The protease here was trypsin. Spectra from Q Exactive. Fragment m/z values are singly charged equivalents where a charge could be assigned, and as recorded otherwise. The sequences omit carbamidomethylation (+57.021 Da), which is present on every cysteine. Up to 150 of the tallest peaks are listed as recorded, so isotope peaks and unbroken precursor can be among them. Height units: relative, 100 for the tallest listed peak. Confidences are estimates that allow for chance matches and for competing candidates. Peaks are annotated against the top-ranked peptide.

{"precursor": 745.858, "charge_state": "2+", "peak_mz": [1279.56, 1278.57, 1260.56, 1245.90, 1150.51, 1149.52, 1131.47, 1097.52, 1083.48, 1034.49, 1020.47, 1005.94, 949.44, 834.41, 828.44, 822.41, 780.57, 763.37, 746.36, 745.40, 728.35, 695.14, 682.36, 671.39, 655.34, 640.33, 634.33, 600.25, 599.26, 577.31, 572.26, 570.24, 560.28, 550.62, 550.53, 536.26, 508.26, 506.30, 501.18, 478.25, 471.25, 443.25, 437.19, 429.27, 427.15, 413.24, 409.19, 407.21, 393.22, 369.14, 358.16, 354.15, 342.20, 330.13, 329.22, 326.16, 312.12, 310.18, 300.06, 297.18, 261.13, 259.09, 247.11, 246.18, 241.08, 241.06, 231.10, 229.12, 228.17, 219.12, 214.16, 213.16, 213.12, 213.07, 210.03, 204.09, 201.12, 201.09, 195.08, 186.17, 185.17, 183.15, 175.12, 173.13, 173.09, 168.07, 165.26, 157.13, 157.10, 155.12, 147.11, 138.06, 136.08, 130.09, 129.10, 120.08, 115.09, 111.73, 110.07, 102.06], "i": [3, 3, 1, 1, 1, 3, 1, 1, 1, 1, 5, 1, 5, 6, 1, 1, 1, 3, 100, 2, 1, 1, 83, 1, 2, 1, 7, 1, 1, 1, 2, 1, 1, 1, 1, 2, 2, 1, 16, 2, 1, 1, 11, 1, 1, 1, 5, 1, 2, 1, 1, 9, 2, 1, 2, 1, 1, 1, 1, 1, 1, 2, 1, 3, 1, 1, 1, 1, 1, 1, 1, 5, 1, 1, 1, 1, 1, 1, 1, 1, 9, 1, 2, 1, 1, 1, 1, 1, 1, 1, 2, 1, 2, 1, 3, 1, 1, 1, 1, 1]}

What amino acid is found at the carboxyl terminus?
Arginine, symbol R.

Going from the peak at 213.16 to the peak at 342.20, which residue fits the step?
Spacing 129.04 -> glutamate (E), residue mass 129.04.

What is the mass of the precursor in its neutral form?
Multiplying (m/z − 1.00728) by 2 gives a neutral mass of 1489.701 Da.

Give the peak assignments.
102.06 imm. E, 175.12 y1, 185.17 a2, 186.17 a2 13C, 213.16 b2, 214.16 b2 13C, 312.12 internal-EEA-H2O, 330.13 internal-EEA, 342.20 b3, 407.21 y3, 409.19 y8-NH3++, 443.25 a4, 471.25 b4, 478.25 y4, 560.28 y5-NH3, 577.31 y5, 634.33 y6, 728.35 b7, 763.37 y7, 834.41 y8, 949.44 y9, 1020.47 y10, 1149.52 y11, 1260.56 y12-H2O, 1278.57 y12

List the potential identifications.
LVEEADAEGVATMR (confident, 99%)

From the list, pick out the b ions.
b2, b3, b4 and b7.